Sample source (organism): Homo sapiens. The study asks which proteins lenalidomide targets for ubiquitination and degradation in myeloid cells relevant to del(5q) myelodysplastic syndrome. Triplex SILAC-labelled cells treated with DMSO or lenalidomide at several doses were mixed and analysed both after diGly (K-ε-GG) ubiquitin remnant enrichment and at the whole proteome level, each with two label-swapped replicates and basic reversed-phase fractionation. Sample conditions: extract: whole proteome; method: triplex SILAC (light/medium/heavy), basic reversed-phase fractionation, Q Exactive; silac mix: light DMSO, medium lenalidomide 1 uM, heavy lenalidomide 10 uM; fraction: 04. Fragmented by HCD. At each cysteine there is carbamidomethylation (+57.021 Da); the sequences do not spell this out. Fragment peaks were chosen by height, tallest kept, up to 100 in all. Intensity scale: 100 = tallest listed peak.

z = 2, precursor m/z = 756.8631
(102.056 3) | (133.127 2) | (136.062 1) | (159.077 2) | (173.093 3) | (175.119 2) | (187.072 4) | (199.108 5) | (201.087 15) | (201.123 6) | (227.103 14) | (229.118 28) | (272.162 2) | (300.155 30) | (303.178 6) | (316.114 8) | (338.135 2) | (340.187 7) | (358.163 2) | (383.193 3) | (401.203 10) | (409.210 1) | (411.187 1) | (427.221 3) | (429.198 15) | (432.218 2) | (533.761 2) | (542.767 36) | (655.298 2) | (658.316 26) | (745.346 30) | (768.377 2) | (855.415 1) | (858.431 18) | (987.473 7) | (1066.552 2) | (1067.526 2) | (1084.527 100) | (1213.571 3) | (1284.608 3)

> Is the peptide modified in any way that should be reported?
None.

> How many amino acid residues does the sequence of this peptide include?
Number of residues: 13.

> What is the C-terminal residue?
R (arginine).

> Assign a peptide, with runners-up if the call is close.
LDAEPELSPEEQR
Match confidence: almost certain

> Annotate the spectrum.
102.056 -> imm. E | 159.077 -> int(DA-CO) | 173.093 -> int(AE-CO) | 175.119 -> y1 | 187.072 -> int(DA) | 199.108 -> int(EP-CO) | 201.087 -> int(AE) | 201.123 -> a2 | 227.103 -> int(EP) | 229.118 -> b2 | 272.162 -> a3 | 300.155 -> b3 | 303.178 -> y2 | 316.114 -> int(DAE) | 340.187 -> int(PEL) | 401.203 -> a4 | 411.187 -> b4-H2O | 427.221 -> int(PELS) | 429.198 -> b4 | 432.218 -> y3 | 533.761 -> y9-H2O^2 | 542.767 -> y9^2 | 655.298 -> b6 | 658.316 -> y5 | 745.346 -> y6 | 768.377 -> b7 | 855.415 -> b8 | 858.431 -> y7 | 987.473 -> y8 | 1084.527 -> y9 | 1213.571 -> y10 | 1284.608 -> y11

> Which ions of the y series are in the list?
y1, y2, y3, y5, y6, y7, y8, y9, y10 and y11.

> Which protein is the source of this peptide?
Protein cholesin (CHLSN, Q9BRJ6), residues 52 to 64.

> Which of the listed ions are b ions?
b2, b3, b4, b6, b7 and b8.

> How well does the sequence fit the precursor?
That is an error of +0.8 ppm, since the calculated m/z is 756.8625.